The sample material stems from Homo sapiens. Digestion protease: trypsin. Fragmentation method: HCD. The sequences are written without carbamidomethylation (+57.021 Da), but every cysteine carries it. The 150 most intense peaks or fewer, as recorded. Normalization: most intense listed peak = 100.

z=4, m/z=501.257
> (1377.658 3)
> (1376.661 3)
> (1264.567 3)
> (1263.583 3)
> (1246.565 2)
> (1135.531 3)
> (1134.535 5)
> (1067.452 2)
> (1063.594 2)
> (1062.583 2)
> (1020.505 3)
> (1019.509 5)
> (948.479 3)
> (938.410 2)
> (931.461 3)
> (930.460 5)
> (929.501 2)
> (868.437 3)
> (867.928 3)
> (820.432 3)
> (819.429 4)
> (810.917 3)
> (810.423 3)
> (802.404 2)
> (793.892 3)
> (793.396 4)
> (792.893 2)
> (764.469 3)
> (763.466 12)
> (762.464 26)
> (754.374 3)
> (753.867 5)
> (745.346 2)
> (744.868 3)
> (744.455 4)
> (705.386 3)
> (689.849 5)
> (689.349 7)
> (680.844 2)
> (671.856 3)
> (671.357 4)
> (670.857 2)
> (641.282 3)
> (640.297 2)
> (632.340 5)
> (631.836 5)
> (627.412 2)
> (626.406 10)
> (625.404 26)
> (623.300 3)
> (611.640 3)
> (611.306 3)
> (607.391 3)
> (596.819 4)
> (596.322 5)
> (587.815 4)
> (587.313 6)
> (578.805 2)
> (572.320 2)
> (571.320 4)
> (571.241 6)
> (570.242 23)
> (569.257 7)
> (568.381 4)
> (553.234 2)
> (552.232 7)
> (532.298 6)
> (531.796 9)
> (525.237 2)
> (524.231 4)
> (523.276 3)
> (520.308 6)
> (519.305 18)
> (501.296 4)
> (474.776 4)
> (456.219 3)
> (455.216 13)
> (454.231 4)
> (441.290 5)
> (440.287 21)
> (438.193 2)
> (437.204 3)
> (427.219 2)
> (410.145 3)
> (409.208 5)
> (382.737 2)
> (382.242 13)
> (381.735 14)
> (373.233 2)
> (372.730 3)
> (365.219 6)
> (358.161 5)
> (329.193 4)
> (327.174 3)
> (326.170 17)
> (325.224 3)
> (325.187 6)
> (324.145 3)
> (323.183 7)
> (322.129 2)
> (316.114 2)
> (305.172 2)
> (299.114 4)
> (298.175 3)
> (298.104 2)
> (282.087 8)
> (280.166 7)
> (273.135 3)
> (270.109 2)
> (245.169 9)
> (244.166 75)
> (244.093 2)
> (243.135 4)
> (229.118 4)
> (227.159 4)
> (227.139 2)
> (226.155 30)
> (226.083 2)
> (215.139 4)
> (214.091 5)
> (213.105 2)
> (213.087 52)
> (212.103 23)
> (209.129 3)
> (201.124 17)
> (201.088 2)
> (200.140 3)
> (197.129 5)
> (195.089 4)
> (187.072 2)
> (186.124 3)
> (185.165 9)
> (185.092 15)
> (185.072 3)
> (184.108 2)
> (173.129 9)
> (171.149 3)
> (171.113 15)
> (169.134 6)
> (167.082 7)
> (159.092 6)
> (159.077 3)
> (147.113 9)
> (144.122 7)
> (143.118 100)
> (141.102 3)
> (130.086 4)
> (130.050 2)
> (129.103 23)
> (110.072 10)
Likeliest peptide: GIPN[+0.9840]IEDAENWHGKPVPK
ID confidence: 99%
Formula: C90H136N24O28; Calculated monoisotopic mass: 2000.9956 Da; Intensity explained: 70%; Bonds covered: 15 of 17; Observed mass: 2000.999 Da
Explained peaks: 143.12 (a2); 244.17 (y2); 213.09 (int. PN[+0.9840]); 226.16 (y2-H2O); 762.46 (y7); 625.40 (y6); 570.24 (int. PN[+0.9840]IED); 129.10 (y1-H2O); 440.29 (y4); 201.12 (int. N[+0.9840]I-CO); 326.17 (int. IPN[+0.9840]); 171.11 (b2); 185.09 (int. PN[+0.9840]-CO); 381.74 (y7^2); 455.22 (int. PN[+0.9840]IE); 763.47 (y7 13C); 110.07 (immonium H); 626.41 (y6 13C); 245.17 (y2 13C); 147.11 (y1); 531.80 (y9^2); 689.35 (y12^2); 144.12 (a2 13C); 323.18 (int. HGK); 532.30 (y9^2 13C); 571.24 (int. PN[+0.9840]IED 13C); 169.13 (int. PV-CO); 159.09 (immonium W); 587.31 (y10-H2O^2); 596.32 (y10^2); 441.29 (y4 13C); 214.09 (int. PN[+0.9840] 13C); 631.84 (y11^2); 689.85 (y12^2 13C); 753.87 (y13^2); 358.16 (int. N[+0.9840]IE); 197.13 (int. PV); 632.34 (y11^2 13C); 568.38 (y5); 195.09 (int. HG); 474.78 (y8^2); 229.12 (int. N[+0.9840]I); 596.82 (y10^2 13C); 130.09 (y1-NH3); 215.14 (int. IE-CO); 587.82 (y10-H2O^2 13C); 243.14 (int. IE); 227.16 (y2-H2O 13C); 868.44 (y15^2 13C); 810.92 (y14^2 13C); 744.87 (y13-H2O^2); 810.42 (y14^2); 764.47 (y7 13C2); 456.22 (int. PN[+0.9840]IE 13C); 611.64 (y16^3 13C); 754.37 (y13^2 13C); 641.28 (int. PN[+0.9840]IEDA); 867.93 (y15^2); 327.17 (int. IPN[+0.9840] 13C); 611.31 (y16^3); 186.12 (int. GK); 159.08 (int. DA-CO); 325.22 (y3-H2O); 324.15 (int. WH); 627.41 (y6 13C2); 227.14 (y2-NH3); 244.09 (int. EN); 226.08 (int. EN-H2O); 316.11 (int. EDA); 201.09 (int. AE); 680.84 (y12-NH3^2); 187.07 (int. DA); 298.10 (int. EDA-H2O); 1062.58 (y9); 1063.59 (y9 13C)